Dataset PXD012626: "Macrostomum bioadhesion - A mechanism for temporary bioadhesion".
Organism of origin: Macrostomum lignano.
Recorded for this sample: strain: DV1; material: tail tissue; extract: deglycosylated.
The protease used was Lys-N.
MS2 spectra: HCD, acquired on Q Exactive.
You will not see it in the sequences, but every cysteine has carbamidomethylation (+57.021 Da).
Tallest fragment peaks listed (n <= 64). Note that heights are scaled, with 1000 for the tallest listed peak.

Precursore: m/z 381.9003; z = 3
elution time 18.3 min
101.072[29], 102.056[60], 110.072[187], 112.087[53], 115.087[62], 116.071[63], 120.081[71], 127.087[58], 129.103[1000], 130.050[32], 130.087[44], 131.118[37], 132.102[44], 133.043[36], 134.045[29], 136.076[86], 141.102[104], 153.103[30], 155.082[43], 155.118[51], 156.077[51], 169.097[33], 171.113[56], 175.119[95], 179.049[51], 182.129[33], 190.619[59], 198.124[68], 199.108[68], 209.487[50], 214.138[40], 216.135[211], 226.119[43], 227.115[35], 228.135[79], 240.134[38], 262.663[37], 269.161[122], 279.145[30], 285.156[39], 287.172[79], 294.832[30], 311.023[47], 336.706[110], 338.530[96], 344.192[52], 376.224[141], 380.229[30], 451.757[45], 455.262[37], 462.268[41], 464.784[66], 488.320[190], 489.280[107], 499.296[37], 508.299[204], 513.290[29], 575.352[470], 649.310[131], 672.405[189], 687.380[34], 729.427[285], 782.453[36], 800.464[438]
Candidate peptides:
* KSKAGPSSRLL, 0.99
Molecular formula: C49H90N16O15; Calculated mass: 1142.6772 Da; Precursor mass error: +1.7 ppm; Explained intensity: 50%; Backbone bonds with an ion: 8 of 10; Neutral mass: 1142.679 Da; Order not shown by the fragments: S8-L10
Fragment matches:
112.09  imm R-NH3
127.09  int(GP-CO)
132.10  y1
155.08  int(GP)
198.12  b2-H2O
199.11  b2-NH3
216.14  b2
226.12  int(AGP)
228.14  b5-NH3²⁺
269.16  int(SKA-H2O)
287.17  int(SKA)
336.71  y6²⁺
344.19  int(SKAG)
376.22  parent-NH3³⁺
455.26  b5-NH3
464.78  y9²⁺
488.32  y4
499.30  y10-H2O²⁺
508.30  y10²⁺
575.35  y5
672.41  y6
729.43  y7
782.45  y8-H2O
800.46  y8